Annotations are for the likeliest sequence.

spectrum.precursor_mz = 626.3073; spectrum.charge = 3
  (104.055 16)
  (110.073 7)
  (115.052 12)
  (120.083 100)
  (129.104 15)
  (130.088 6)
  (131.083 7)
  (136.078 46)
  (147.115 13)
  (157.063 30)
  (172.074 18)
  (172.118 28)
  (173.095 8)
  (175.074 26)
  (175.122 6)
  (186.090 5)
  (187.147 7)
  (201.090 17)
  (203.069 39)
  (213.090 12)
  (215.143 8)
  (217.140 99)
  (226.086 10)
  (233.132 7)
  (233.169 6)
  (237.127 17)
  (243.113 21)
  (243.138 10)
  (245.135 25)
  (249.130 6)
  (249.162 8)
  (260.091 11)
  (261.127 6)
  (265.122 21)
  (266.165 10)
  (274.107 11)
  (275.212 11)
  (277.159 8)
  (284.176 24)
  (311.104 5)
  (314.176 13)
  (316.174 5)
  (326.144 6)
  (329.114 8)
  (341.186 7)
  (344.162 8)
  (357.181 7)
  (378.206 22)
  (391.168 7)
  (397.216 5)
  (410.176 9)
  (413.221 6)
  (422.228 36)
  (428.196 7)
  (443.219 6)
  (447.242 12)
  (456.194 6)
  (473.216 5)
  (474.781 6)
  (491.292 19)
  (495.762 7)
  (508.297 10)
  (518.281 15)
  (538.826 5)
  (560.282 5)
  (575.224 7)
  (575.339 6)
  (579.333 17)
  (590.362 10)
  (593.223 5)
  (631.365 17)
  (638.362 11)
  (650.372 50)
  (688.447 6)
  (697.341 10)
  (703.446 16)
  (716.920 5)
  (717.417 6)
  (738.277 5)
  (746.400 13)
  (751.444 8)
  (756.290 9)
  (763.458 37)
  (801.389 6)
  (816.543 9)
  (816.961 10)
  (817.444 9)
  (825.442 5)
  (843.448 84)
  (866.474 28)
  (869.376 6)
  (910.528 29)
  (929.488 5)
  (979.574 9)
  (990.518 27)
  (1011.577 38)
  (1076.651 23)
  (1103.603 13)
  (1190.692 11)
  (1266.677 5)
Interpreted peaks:
y1: 147.115
y2: 284.176
y3: 447.242
y4: 518.281
y5: 631.365
y6: 746.400
y7: 843.448
y7^2: 422.228
y8: 990.518
y8^2: 495.762
y9: 1103.603
y10: 1266.677
b2: 203.069
b3: 260.091
y1-H2O: 129.104
y1-NH3: 130.088
y2-H2O: 266.165
y7-H2O: 825.442
y7-H2O^2: 413.221
b4-H2O: 329.114
b6-H2O: 593.223
b7-H2O: 756.290
b8-H2O: 869.376
a2: 175.074
int. TYL: 378.206
int. PDIA: 397.216
int. PDIAY: 560.282
int. PDIAYH: 697.341
imm. H: 110.073
imm. F: 120.083
imm. Y: 136.078
First choice: SDGSYTYLFPDIAYHK, probability 99%
Modifications: none
Elemental formula: C88H121N19O27
Calculated mass: 1875.8679 Da
Matched intensity: 39%
Cleavages seen: 12 of 15
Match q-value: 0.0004
Taxon: Brochothrix thermosphacta
Precursor neutral mass: 1875.900 Da

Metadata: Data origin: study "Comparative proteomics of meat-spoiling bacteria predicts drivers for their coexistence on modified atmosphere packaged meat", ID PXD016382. Sample conditions: material: bacterial cells; medium: meat simulation medium; time: exponential growth phase. The enzyme used for digestion was trypsin. The mass spectrometer used was Q Exactive HF-X, with HCD as the fragmentation method.